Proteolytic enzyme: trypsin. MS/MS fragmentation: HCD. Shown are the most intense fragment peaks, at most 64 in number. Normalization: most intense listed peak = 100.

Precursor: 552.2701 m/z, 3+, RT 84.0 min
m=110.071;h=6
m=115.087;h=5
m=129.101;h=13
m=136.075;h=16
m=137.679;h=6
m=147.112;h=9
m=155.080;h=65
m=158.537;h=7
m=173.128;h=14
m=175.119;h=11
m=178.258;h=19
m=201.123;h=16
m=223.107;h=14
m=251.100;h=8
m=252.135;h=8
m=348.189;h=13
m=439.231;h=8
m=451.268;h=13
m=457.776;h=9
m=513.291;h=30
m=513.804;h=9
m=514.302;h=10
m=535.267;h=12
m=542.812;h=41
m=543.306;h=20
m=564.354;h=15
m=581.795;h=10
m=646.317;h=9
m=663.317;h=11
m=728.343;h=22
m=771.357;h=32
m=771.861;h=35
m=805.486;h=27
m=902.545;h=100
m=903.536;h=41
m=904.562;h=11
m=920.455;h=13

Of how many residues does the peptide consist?
Length: 13 residues.

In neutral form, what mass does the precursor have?
Computed: 1653.788 Da. Method: (m/z − 1.00728) × 3.

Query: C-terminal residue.
Lysine, symbol K.

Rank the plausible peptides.
ISYEEIEKWESNK (0.99)

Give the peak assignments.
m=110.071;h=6 [n/a]
m=115.087;h=5 [n/a]
m=129.101;h=13 [n/a]
m=136.075;h=16 [Imm-Y]
m=137.679;h=6 [n/a]
m=147.112;h=9 [y1]
m=155.080;h=65 [n/a]
m=158.537;h=7 [n/a]
m=173.128;h=14 [a2]
m=175.119;h=11 [n/a]
m=178.258;h=19 [n/a]
m=201.123;h=16 [b2]
m=223.107;h=14 [n/a]
m=251.100;h=8 [n/a]
m=252.135;h=8 [n/a]
m=348.189;h=13 [y3]
m=439.231;h=8 [n/a]
m=451.268;h=13 [n/a]
m=457.776;h=9 [n/a]
m=513.291;h=30 [n/a]
m=513.804;h=9 [n/a]
m=514.302;h=10 [n/a]
m=535.267;h=12 [n/a]
m=542.812;h=41 [n/a]
m=543.306;h=20 [n/a]
m=564.354;h=15 [n/a]
m=581.795;h=10 [y9^2]
m=646.317;h=9 [y10^2]
m=663.317;h=11 [y5]
m=728.343;h=22 [n/a]
m=771.357;h=32 [y12^2]
m=771.861;h=35 [y12^2 isotope]
m=805.486;h=27 [n/a]
m=902.545;h=100 [n/a]
m=903.536;h=41 [n/a]
m=904.562;h=11 [n/a]
m=920.455;h=13 [y7]

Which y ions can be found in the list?
y1, y3, y5, y7, y9, y10 and y12.

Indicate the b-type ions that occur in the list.
b2.